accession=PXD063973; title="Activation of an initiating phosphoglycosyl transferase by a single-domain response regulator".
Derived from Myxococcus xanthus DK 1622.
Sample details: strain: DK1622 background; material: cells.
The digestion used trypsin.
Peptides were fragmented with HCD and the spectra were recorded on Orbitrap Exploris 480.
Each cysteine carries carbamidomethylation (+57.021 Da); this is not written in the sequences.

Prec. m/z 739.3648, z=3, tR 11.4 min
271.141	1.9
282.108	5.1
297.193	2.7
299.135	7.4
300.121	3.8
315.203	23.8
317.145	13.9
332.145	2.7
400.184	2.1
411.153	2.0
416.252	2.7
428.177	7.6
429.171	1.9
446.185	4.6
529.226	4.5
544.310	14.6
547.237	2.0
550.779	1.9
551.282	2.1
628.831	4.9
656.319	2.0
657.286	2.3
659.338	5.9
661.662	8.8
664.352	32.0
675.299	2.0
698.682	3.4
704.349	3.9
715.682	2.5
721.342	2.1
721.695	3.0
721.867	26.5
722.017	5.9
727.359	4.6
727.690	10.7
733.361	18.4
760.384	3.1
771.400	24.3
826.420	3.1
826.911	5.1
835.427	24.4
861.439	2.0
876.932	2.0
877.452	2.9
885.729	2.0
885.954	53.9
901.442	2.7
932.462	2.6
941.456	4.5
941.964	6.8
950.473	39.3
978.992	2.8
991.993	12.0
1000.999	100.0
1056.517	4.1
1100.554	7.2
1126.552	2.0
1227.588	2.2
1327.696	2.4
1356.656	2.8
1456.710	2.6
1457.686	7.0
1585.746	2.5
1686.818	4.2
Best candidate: SQTETQVDARPAATTN[Deamidated]GATPAK
How sure: very strong
PTMs: deamidation on N16
Elemental formula: C90H150N28O37
Error: +0.4 ppm
Residues the ladder does not order: S1-Q2, P11-A12, G17-A18, P20-K22
Assigned peaks:
1000.999 → y20^2
885.954 → y18^2
950.473 → y19^2
664.352 → y14^2
721.867 → y15^2
835.427 → y17^2
771.400 → y16^2
315.203 → y3
733.361 → precursor-18^3
544.310 → y6
317.145 → b3
991.993 → y20-18^2
428.177 → b4-18
299.135 → b3-18
1100.554 → y12
941.964 → y19-17^2
659.338 → y7
826.911 → y17-17^2
628.831 → y13^2
446.185 → b4
529.226 → b5-18
1056.517 → y21-17^2
300.121 → b3-17
826.420 → y17-18^2
760.384 → y8
416.252 → y4
297.193 → y3-18
332.145 → internal TET
1456.710 → b14
932.462 → y10
1327.696 → y14
657.286 → b6-18
551.282 → y12^2 isotope
675.299 → b6
861.439 → y9
547.237 → b5
550.779 → y12^2